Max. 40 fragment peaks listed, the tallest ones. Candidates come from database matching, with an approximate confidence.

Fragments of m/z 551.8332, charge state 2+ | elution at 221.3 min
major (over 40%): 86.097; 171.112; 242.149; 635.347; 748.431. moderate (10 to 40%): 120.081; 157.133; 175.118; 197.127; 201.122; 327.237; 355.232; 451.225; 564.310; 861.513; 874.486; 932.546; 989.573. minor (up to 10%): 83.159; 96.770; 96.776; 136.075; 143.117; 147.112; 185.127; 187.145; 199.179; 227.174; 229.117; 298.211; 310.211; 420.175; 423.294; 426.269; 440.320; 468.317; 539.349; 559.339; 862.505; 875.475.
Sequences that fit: {"LGALIALFER": 0.99}
Modified residues: none
Calculated monoisotopic mass: 1101.6546 Da
Mass error: -2.5 ppm
Matched intensity: 81%
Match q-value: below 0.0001
Precursor neutral mass: 1101.652 Da
What each peak is: y1 = 175.118, y3 = 451.225, y4 = 564.310, y5 = 635.347, y6 = 748.431, y7 = 861.513, y8 = 932.546, y9 = 989.573, b2 = 171.112, b3 = 242.149, b4 = 355.232, b5 = 468.317, b6 = 539.349, a2 = 143.117, a4 = 327.237, a5 = 440.320, internal-AL-28 = 157.133, internal-AL = 185.127, internal-LI-28 = 199.179, internal-LI = 227.174, internal-ALI = 298.211, immonium L/I = 86.097, immonium F = 120.081

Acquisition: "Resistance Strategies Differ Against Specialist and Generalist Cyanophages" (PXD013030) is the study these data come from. The sample: organism: Synechococcus; treatment: cyanophage infection. Enzyme: trypsin. Instrument: Q Exactive, HCD.